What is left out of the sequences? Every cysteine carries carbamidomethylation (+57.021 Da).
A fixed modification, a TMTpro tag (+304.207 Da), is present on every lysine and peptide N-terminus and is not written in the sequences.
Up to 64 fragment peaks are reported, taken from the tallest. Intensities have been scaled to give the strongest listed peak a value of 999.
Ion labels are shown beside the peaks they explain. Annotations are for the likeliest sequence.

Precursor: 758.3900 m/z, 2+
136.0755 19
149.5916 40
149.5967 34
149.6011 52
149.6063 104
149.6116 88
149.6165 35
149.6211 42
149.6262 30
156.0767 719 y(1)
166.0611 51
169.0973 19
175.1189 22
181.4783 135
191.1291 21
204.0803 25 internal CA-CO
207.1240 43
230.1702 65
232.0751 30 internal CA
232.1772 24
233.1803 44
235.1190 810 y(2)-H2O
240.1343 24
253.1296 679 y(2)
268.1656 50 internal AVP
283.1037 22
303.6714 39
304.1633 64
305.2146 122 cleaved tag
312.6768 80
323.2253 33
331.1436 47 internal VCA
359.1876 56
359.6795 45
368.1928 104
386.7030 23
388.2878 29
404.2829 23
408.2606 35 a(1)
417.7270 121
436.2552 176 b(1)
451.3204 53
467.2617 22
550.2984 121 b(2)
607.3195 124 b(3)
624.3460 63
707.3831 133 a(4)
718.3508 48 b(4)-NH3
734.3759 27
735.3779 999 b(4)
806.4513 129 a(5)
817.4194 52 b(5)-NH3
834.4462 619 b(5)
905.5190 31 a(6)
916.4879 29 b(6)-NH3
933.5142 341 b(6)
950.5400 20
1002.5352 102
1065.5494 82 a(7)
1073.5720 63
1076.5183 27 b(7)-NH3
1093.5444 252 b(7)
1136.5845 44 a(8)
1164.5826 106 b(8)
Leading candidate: MNGQVVCAVPH [0.99]
Modifications: only the fixed ones; Chemical formula: C58[13C]7H107N17[15N]2O18S2; Explained intensity: 76%; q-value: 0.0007; Measured neutral mass: 1514.765 Da; Termini: one end was not made by the enzyme; Residues the ladder does not order: none

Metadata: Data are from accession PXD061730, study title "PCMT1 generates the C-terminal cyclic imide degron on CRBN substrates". Species listed for the study: Homo sapiens and Mus musculus. Sample conditions: run type: fraction series; material: hippocampus; tmt channels: wild type and Crbn knockout mice (4 each); fraction: 10. Digestion of the proteins employed trypsin. Instrument = Orbitrap Eclipse; fragmentation = HCD.